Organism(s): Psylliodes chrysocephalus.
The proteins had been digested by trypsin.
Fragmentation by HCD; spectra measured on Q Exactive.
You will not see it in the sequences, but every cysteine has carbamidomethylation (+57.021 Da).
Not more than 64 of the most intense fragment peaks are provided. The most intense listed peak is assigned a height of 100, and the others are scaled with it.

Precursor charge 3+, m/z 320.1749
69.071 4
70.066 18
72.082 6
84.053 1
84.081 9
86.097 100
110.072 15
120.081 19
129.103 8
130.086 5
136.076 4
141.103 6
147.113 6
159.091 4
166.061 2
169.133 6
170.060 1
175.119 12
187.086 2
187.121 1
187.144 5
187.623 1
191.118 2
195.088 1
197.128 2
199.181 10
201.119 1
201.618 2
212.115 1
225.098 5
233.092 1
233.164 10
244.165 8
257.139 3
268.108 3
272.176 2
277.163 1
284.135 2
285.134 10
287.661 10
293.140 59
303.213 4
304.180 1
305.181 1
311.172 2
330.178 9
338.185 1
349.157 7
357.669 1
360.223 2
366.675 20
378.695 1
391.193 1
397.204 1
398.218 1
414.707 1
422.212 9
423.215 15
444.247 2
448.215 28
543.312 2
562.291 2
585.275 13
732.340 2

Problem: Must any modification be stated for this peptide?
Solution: No, nothing to report.

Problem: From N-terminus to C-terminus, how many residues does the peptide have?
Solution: Residues: 8.

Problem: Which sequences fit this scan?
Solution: IIFHGTDR (99%)

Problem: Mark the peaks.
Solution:
m/z 86.097: Imm-L/I
m/z 110.072: Imm-H
m/z 120.081: Imm-F
m/z 175.119: y1
m/z 195.088: int HG
m/z 199.181: a2
m/z 257.139: int FH-CO
m/z 284.135: y5-H2O²⁺
m/z 285.134: int FH
m/z 293.140: y5²⁺
m/z 357.669: y6-H2O²⁺
m/z 366.675: y6²⁺
m/z 391.193: y3
m/z 398.218: int IFH
m/z 414.707: y7-NH3²⁺
m/z 423.215: y7²⁺
m/z 448.215: y4
m/z 585.275: y5
m/z 732.340: y6